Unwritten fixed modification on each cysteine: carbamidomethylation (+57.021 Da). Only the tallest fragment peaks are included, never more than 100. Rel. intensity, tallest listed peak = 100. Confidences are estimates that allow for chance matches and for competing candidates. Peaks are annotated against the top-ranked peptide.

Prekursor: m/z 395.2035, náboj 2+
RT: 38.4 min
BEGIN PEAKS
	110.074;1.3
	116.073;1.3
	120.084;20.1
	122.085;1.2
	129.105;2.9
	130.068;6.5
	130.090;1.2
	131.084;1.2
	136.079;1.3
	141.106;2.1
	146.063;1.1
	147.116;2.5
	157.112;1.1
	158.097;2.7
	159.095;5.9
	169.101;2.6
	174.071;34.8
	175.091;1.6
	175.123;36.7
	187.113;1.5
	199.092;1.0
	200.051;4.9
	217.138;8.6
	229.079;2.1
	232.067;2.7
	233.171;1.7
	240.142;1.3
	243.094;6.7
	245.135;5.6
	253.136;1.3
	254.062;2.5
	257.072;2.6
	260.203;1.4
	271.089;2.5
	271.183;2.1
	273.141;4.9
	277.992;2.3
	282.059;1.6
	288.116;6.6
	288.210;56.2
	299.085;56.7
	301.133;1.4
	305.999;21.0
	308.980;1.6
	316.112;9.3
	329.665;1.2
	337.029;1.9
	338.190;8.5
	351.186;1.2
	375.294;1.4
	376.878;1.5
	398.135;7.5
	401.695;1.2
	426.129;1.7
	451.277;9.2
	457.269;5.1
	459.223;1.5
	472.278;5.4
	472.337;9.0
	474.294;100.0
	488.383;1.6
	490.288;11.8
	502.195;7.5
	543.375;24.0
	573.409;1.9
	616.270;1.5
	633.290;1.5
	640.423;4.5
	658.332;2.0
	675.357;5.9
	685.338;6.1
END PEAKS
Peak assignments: y5 at 675.357, b4 at 502.195, y5-NH3 at 658.332, y5-NH3²⁺ at 329.665
Best match: (carb)-ANSWLR (prob. 85%)
Chemical formula: C34H52N12O10
Share of listed intensity explained: 3%
Precursor neutral mass: 788.392 Da
Order not shown by the fragments: N2-W4, L5-R6

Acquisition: The sample originates from Homo sapiens. Digest: trypsin. Fragmentation | HCD.